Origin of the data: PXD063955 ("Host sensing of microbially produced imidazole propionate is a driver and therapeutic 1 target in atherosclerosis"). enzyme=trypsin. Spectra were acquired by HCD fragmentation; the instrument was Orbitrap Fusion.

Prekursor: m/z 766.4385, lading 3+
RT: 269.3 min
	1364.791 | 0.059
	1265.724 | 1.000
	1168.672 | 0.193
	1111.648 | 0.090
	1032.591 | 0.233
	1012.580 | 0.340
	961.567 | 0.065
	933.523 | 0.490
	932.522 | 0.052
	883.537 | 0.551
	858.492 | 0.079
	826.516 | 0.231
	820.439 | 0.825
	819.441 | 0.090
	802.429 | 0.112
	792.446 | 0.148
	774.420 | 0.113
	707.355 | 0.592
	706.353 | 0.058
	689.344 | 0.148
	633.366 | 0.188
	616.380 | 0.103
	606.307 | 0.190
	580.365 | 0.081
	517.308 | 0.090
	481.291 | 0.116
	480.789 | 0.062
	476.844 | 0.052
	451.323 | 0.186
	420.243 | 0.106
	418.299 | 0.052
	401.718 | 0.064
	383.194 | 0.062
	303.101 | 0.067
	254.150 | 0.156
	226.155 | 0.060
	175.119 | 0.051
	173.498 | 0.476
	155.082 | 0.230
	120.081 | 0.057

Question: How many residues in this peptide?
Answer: Residue count: 19.

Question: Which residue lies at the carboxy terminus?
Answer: R, arginine.

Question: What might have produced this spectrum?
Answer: (+304.21)-EGDTIIVPGVEGPIVTQIR
Match probability: 99%

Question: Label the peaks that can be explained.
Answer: int. PG at 155.082, y1 at 175.119, int. VPG at 254.150, int. PGVE at 383.194, y4 at 517.308, b3 at 606.307, y5 at 616.380, y12++ at 633.366, b4-H2O at 689.344, b4 at 707.355, a5 at 792.446, b5-H2O at 802.429, b5 at 820.439, y7 at 826.516, y8 at 883.537, b6 at 933.523, y9 at 1012.580, b7 at 1032.591, y10 at 1111.648, y11 at 1168.672, y12 at 1265.724, y13 at 1364.791

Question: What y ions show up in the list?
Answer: y1, y4, y5, y7, y8, y9, y10, y11, y12 and y13.

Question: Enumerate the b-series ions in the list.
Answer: b3, b4, b5, b6 and b7.

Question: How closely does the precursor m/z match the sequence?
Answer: Referenced to the computed m/z of 766.4394, the error is -1.1 ppm.